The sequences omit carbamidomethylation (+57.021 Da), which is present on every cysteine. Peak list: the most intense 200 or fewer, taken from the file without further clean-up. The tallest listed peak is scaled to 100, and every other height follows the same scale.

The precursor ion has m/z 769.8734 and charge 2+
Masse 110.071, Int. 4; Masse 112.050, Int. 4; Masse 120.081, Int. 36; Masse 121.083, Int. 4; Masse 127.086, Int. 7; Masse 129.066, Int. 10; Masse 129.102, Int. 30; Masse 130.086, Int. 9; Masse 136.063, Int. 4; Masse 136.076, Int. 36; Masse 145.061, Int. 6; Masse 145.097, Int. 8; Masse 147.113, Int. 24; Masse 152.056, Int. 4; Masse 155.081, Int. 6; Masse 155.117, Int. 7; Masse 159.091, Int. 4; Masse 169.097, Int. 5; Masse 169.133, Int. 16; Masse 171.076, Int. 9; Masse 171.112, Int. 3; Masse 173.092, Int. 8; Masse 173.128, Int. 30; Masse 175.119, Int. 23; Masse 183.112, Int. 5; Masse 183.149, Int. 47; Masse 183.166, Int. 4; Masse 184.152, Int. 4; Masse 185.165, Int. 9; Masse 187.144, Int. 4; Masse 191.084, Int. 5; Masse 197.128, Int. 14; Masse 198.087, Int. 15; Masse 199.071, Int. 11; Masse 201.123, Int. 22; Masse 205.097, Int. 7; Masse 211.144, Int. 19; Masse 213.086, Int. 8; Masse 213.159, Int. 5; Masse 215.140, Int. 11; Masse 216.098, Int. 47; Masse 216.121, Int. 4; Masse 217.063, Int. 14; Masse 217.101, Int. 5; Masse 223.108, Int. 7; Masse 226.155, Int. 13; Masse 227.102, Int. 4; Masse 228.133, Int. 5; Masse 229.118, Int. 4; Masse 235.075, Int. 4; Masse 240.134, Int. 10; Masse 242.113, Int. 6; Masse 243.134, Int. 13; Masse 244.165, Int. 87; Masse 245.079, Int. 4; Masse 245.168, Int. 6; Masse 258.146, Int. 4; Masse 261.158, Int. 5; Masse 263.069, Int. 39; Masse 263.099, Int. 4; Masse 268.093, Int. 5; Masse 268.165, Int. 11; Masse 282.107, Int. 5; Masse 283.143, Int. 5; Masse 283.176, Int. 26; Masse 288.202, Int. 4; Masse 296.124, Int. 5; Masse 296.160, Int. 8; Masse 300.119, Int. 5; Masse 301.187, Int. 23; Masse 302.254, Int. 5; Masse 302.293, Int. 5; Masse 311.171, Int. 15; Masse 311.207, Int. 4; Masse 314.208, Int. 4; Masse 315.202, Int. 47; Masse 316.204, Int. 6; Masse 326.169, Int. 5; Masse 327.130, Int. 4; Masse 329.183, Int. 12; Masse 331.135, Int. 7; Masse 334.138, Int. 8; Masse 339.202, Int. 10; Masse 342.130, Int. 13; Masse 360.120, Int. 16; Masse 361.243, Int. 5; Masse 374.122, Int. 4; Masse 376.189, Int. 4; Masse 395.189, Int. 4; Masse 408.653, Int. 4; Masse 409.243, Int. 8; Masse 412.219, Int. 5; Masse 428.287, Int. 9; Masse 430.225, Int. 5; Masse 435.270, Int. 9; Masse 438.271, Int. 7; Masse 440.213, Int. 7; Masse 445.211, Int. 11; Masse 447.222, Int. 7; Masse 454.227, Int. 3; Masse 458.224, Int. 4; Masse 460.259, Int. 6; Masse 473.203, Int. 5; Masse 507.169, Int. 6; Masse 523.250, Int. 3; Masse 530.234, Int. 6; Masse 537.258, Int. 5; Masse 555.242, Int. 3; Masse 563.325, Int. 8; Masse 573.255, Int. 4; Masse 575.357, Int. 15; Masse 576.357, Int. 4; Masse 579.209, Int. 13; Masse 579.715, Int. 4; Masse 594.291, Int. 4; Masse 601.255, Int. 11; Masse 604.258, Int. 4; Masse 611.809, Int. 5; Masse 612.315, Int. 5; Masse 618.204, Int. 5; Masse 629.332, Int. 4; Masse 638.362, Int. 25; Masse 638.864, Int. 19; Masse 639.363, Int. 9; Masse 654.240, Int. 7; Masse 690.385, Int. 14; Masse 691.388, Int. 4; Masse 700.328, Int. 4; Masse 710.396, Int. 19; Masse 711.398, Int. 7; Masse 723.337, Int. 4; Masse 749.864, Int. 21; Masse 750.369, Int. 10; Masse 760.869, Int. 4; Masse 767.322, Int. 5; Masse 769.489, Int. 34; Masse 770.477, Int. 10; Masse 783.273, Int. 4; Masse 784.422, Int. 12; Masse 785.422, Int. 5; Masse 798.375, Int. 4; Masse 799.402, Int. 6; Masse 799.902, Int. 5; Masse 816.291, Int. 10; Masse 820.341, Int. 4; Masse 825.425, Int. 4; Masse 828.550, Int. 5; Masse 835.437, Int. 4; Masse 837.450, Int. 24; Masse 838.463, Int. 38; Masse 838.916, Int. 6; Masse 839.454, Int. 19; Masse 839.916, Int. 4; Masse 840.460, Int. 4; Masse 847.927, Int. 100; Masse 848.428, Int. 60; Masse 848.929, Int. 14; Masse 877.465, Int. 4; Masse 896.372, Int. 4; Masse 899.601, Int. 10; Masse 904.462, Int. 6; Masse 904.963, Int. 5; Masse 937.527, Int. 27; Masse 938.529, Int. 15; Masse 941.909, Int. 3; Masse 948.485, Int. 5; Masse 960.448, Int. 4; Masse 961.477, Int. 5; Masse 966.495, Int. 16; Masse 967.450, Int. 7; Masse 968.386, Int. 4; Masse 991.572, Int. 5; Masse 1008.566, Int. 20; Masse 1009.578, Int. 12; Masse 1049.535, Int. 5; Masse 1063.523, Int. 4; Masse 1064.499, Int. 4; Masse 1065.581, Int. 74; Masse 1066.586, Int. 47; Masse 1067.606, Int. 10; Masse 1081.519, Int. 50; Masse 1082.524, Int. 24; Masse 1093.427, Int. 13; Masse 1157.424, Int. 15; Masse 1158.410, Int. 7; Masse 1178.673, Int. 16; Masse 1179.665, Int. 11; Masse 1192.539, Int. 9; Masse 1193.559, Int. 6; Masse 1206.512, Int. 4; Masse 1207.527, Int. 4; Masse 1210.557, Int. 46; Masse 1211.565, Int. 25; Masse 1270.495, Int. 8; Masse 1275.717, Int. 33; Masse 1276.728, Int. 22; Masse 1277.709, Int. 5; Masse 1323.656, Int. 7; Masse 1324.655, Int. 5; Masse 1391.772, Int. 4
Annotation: 147.113 is y1 +K, 244.165 is y2 +P, 315.202 is y3 +A, 428.287 is y4 +L, 575.357 is y5 +F, 690.385 is y6 +D, 837.450 is y7 +F, 966.495 is y8 +E, 1081.519 is y9 +D, 1210.557 is y10 +E, 1323.656 is y11 +L, 129.066 is b2 +AG, 216.098 is b3 +S, 329.183 is b4 +L, 458.224 is b5 +E, 573.255 is b6 +D, 129.102 is y1-18, 130.086 is y1-17, 226.155 is y2-18, 948.485 is y8-18, 1064.499 is y9-17, 198.087 is b3-18, 311.171 is b4-18, 440.213 is b5-18, 555.242 is b6-18, 301.187 is a4, 760.869 is precursor-18^2, 240.134 is int(GSL-18), 258.146 is int(GSL), 374.122 is int(EDE), 376.189 is int(DFL), 447.222 is int(DFLA), 507.169 is int(DEFD), 120.081 is immonium F, 121.083 is immonium F 13C, 217.101 is b3 13C, 245.168 is y2 13C, 316.204 is y3 13C, 576.357 is y5 13C, 691.388 is y6 13C, 1082.524 is y9 13C, 1211.565 is y10 13C, 1324.655 is y11 13C
Likeliest peptide: AGSLEDEFDFLAPK
Assignment confidence: 0.99
Could also be: none
Chemical formula: C70H103N15O24
Calculated monoisotopic mass: 1537.7300 Da
Share of listed intensity explained: 29%
Further peaks fit a co-eluting peptide: M[Oxidation]DPLGAVQFQFLR, 2+, precursor 769.40. Ions: 175.119 is y1, 263.069 is b2, 288.202 is y2, 360.120 is b3, 435.270 is y3, 473.203 is b4, 710.396 is y5, 937.527 is y7, 1008.566 is y8, 1065.581 is y9, 1178.673 is y10, 1275.717 is y11

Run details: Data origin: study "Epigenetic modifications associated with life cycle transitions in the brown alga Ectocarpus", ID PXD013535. The sample is from Ectocarpus siliculosus. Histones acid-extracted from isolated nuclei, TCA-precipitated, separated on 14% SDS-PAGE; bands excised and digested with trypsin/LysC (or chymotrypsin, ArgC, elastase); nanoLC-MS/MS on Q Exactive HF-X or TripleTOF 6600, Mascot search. Digested with trypsin. Fragment spectra were generated by HCD and measured on Q Exactive HF-X.